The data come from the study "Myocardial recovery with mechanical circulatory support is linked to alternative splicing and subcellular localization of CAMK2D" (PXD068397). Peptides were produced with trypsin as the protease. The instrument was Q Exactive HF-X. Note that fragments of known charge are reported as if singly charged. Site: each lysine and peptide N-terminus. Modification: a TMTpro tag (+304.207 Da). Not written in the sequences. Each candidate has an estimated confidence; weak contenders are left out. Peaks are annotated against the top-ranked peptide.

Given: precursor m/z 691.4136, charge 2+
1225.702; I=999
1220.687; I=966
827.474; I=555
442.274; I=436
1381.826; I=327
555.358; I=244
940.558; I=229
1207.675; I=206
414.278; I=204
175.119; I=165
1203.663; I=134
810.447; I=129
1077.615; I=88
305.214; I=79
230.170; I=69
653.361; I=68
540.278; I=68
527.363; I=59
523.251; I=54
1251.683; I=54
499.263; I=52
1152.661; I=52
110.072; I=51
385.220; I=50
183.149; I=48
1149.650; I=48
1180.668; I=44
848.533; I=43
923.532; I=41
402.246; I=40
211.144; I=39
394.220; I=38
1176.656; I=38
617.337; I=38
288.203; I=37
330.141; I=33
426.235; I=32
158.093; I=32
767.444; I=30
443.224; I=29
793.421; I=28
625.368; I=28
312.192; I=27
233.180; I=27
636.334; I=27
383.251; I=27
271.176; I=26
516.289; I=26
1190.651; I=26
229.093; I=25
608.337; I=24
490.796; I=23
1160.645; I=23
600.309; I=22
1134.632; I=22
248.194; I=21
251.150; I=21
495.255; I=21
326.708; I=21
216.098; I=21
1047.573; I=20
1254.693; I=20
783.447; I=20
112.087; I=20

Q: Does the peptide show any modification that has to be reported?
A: None.

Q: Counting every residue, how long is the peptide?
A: Length: 9 residues.

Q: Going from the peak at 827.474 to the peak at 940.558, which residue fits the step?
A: The two peaks differ by 113.084; this matches leucine or isoleucine (L/I), residue mass 113.084.

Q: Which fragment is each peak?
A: {"175.12": "y1", "288.20": "y2", "402.25": "y3", "516.29": "y4", "617.34": "y5", "827.47": "y7", "940.56": "y8", "442.27": "b1", "555.36": "b2", "383.25": "b4^2", "490.80": "b6^2", "158.09": "y1-NH3", "271.18": "y2-NH3", "385.22": "y3-NH3", "499.26": "y4-NH3", "600.31": "y5-NH3", "810.45": "y7-NH3", "923.53": "y8-NH3", "848.53": "b5-H2O", "414.28": "a1", "527.36": "a2", "1381.83": "precursor", "183.15": "int. LP-CO", "211.14": "int. LP", "216.10": "int. TN", "229.09": "int. NN", "312.19": "int. PLT", "330.14": "int. TNN", "426.24": "int. PLTN", "443.22": "int. LTNN", "540.28": "int. PLTNN", "653.36": "int. PLTNNI", "110.07": "imm H", "112.09": "imm R-NH3", "305.21": "intact tag"}

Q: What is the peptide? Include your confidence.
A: HLPLTNNIR
Reliability: very high, 99%

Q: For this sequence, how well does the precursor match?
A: The deviation from the calculated m/z of 691.4154 is -2.6 ppm.